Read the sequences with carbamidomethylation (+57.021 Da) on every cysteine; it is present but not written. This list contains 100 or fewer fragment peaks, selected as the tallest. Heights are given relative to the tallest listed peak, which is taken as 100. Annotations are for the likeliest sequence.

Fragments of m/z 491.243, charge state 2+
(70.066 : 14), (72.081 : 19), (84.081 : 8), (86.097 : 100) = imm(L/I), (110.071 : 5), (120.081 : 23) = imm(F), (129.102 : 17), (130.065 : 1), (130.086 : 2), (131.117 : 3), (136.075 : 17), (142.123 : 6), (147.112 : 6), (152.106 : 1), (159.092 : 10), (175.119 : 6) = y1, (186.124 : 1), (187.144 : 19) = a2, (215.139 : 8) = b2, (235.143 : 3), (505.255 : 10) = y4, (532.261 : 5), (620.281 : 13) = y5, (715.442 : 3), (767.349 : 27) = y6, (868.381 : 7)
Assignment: LTFDQAMR (almost certain, 99%)
Modifications: none | Matched intensity: 62% | Species: Pseudomonas putida | Observed mass: 980.471 Da

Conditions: The sample analysed here came from Pseudomonas putida KT2440. Protease for the digest: trypsin. Mass spectrometer used: LTQ Orbitrap XL.